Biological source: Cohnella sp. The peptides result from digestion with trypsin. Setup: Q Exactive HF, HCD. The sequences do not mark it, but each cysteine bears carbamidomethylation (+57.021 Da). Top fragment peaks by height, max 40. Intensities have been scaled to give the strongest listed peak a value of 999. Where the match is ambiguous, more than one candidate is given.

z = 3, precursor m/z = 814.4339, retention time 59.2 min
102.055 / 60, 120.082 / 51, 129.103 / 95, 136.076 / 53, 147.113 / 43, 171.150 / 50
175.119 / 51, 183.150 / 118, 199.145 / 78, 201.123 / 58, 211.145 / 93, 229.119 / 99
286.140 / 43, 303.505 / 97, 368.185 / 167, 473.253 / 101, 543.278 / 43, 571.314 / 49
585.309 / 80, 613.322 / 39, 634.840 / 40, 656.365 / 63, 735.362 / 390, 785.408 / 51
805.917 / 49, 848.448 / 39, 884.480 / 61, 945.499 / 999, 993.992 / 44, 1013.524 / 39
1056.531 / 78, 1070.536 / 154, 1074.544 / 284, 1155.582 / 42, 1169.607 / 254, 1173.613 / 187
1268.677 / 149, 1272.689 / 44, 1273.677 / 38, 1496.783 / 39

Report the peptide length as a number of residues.
Residues: 22.

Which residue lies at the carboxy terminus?
The residue is arginine (R).

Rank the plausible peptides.
1. AKEDVIEVEGVVVEPLPNAMFR, probability 0.99

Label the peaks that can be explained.
945.499: y8; 735.362: y6; 1074.544: y9; 1169.607: b11; 1173.613: y10; 368.185: y6 2+; 1070.536: b10; 1268.677: b12; 183.150: internal-PL-CO; 473.253: y8 2+; 229.119: internal-EV; 211.145: internal-PL; 585.309: b11 2+; 1056.531: y9-H2O; 199.145: internal-VV; 656.365: b6; 884.480: b8; 102.055: Imm-E; 201.123: internal-EV-CO; 785.408: b7; 175.119: y1; 120.082: Imm-F; 171.150: internal-VV-CO; 1272.689: y11; 543.278: b5; 286.140: internal-VEG; 634.840: b12 2+; 1496.783: b14; 1013.524: b9; 848.448: y7

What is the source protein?
Translation initiation factor IF-1 (infA, A0ABT6T9C3, Cohnella hashimotonis), residues 2 to 23.

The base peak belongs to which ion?
The peak at m/z 945.499 comes from y8, that is, the last 8 residues (PLPNAMFR), charge 1+.